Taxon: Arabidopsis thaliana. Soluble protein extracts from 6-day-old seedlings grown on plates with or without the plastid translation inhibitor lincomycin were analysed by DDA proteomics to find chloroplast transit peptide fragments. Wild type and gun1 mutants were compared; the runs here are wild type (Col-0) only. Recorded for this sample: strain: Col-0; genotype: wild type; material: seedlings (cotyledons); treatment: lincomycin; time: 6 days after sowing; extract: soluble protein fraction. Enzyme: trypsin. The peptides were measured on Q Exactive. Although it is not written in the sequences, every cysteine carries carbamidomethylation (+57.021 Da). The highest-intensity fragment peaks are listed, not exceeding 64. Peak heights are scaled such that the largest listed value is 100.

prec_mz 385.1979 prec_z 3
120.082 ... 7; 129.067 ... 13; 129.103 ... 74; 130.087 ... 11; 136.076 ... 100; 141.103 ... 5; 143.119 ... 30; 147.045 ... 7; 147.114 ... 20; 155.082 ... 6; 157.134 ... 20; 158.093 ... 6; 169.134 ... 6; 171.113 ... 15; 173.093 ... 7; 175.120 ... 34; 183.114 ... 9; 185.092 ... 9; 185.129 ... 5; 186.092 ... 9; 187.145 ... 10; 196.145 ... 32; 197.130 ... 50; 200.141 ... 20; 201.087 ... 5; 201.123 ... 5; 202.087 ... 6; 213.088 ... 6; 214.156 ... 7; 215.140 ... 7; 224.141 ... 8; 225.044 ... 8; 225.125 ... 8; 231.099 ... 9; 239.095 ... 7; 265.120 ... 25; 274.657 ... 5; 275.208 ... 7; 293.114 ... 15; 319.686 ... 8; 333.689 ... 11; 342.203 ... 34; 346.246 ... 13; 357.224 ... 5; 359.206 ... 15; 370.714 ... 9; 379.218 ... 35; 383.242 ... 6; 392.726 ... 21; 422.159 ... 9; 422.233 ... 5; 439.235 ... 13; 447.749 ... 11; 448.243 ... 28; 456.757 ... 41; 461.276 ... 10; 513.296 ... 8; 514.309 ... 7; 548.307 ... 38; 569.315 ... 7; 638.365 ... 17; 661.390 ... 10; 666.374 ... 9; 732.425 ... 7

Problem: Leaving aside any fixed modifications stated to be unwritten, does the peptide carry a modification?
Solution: Nope.

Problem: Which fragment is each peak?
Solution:
147.114 → y1
275.208 → y2
346.246 → y3
461.276 → y4
548.307 → y5
274.657 → y5(2+)
661.390 → y6
732.425 → y7
293.114 → b2
422.159 → b3
129.103 → y1-H2O
130.087 → y1-NH3
422.233 → y8-H2O(2+)
265.120 → a2
136.076 → imm(Y)

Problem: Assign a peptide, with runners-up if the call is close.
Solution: YEEALSDAKK [near certain]

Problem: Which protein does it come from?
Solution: Hsp70-Hsp90 organizing protein 3 (HOP3, Q9STH1), residues 52 to 61; number of other genes with the same peptide: 4.

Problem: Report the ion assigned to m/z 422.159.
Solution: The ion at m/z 422.159 is b3, corresponding to the first 3 residues (YEE), charge 1+.

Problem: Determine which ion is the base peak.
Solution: m/z 136.076 is labelled imm(Y), which refers to the immonium ion of tyrosine.

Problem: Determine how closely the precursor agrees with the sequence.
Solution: Calculated m/z 385.1960 implies an error of +4.8 ppm.